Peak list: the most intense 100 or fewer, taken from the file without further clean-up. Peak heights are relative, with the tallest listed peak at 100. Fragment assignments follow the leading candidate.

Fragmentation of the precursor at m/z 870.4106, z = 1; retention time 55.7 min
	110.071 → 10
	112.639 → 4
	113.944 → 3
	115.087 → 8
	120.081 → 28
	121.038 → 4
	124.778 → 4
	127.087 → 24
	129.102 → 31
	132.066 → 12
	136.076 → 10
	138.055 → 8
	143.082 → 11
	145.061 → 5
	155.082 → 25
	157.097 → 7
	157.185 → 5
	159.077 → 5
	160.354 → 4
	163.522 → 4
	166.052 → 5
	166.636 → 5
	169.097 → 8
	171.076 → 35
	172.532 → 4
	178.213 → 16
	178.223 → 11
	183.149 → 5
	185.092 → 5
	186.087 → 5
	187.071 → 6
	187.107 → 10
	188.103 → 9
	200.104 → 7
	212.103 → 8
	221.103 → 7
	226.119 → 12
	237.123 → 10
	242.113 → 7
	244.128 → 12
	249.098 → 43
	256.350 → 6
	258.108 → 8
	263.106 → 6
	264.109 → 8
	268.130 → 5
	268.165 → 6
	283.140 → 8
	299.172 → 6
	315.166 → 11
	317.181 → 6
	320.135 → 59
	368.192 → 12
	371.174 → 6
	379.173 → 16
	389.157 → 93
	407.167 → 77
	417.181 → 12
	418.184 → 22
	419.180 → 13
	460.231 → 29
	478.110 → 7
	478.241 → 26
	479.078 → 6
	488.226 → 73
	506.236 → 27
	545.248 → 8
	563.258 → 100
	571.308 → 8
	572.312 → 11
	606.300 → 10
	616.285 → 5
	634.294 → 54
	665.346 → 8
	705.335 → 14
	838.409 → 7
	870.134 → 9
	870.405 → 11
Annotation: b(6) = 563.258, b(4)-H2O = 389.157, b(4) = 407.167, b(5)-H2O = 488.226, b(3) = 320.135, b(7) = 634.294, b(2) = 249.098, internal VG-CO = 129.102, imm F = 120.081, b(5) = 506.236, a(5) = 478.241, a(4) = 379.173, b(8) = 705.335, internal SVG-H2O = 226.119, internal SVG = 244.128, internal AA = 143.082, internal ASVG = 315.166, p = 870.405, a(7) = 606.300, y(2) = 237.123, internal SV = 187.107, imm H = 110.071, internal AA-CO = 115.087, internal SV-H2O = 169.097, b(6)-H2O = 545.248, a(2) = 221.103, internal VG = 157.097, internal GAA = 200.104, internal VGAA = 299.172, b(7)-H2O = 616.285, internal AS = 159.077
Leading candidate: [Gln->pyro-Glu]-QHASVGAAF
Assignment confidence: 0.99
Formula: C39H55N11O12
Monoisotopic mass: 869.4032 Da
Bonds covered: 7 of 8
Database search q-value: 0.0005
From protein: Angiomotin (AMOT, Q4VCS5)
Location: 123-131
Taxon: Homo sapiens
Precursor neutral mass: 869.403 Da
Residues the ladder does not order: Q1-H2

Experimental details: Sample organism: Homo sapiens. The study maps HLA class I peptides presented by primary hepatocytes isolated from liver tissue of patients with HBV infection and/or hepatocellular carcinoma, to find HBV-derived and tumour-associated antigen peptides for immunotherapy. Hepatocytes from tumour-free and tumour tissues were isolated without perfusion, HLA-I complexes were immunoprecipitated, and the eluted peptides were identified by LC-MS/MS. The sample: extract: HLA-I bound peptides (immunoprecipitation). A protease was not used on the sample before the peptides were measured. Fragmentation: HCD; instrument: Orbitrap Fusion Lumos.